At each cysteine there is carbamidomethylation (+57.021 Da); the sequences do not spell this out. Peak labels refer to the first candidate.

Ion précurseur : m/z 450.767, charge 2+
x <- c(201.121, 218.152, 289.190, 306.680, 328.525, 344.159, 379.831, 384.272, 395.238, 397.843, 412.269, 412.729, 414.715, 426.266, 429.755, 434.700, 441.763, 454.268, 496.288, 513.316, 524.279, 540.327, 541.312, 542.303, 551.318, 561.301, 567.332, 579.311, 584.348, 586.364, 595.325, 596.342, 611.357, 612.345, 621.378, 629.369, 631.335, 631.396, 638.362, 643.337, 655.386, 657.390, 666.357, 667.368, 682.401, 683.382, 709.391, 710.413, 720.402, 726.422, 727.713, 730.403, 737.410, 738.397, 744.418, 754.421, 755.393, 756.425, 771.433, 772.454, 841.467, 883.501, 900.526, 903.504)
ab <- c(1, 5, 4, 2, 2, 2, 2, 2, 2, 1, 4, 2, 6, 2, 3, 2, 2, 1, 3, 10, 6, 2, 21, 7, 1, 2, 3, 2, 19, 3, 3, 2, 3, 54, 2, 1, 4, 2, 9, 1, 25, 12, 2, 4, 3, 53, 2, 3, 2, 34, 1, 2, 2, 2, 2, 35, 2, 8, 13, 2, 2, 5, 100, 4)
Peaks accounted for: 218.152 y2 +AK, 289.190 y3 +A, 631.335 y7, 744.418 y8 +L, 412.269 b4, 541.312 b5 +E, 612.345 b6 +A, 306.680 b6++, 683.382 b7 +A, 754.421 b8 +A, 201.121 y2-NH3, 542.303 y6-H2O, 726.422 y8-H2O, 395.238 b4-NH3, 524.279 b5-NH3, 595.325 b6-NH3, 666.357 b7-NH3, 384.272 a4, 513.316 a5, 441.763 prec-H2O++, 900.526 prec
Candidate sequences: {"RLAAEAAAK": "99%"}
Protein: GTPase Der (der, A0A0H3CA55); Order not fixed by the main ion series: none

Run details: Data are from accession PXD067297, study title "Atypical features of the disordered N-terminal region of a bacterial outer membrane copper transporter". The specimen is from Caulobacter vibrioides NA1000. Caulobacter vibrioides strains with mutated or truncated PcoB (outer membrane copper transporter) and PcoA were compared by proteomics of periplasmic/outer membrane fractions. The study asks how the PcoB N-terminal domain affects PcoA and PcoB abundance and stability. Sample conditions: strain: NA1000; medium: PYE. The protease used was trypsin. Measured on timsTOF Pro.